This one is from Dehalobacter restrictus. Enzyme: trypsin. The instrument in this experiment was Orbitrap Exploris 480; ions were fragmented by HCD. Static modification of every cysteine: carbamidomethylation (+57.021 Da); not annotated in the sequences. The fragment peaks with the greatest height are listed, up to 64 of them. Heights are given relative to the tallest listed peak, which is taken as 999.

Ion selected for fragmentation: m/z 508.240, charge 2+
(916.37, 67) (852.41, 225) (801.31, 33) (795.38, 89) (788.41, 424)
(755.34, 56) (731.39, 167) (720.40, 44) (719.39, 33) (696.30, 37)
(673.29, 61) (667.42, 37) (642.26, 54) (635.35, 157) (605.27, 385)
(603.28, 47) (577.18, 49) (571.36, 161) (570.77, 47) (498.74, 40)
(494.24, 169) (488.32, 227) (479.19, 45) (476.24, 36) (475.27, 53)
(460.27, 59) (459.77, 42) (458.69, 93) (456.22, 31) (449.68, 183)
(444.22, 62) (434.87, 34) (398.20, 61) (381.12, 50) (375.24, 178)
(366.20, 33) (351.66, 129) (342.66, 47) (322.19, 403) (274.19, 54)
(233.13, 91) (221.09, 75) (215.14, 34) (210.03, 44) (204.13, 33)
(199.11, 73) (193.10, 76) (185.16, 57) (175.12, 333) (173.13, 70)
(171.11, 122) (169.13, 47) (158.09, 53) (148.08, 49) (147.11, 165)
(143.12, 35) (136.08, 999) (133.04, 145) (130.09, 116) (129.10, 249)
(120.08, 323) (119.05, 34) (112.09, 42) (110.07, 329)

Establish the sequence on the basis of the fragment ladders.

The precursor ion (m/z 508.240, charge 2+) has a neutral mass of 1014.465 Da.

The y-ion series, read from the C-terminus, with a start of 19.018 (water plus a proton):
y1 175.12: +156.10 = R
y2 274.19: +99.07 = V
y3 375.24: +101.05 = T
y4 488.32: +113.08 = L/I
y5 635.35: +147.03 = M(+15.99)
y6 795.38: +160.03 = C(+57.02)
y7 852.41: +57.03 = G
Delta (MH+ - last y): 163.06 = Y

The spectrum matches YGCM[Oxidation]ITVR, whose calculated mass is 1014.463 Da. Caveat: nothing in these steps tells L from I.

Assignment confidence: 0.99
Identified fragments: 112.09 -> imm(R-NH3), 133.04 -> imm(C(cam)), 136.08 -> imm(Y), 158.09 -> y1-NH3, 175.12 -> y1, 193.10 -> a2, 221.09 -> b2, 274.19 -> y2, 366.20 -> y6-CH4SO++, 375.24 -> y3, 398.20 -> y6++, 476.24 -> parent-CH4SO++, 488.32 -> y4, 571.36 -> y5-CH4SO, 635.35 -> y5, 731.39 -> y6-CH4SO, 788.41 -> y7-CH4SO, 795.38 -> y6, 852.41 -> y7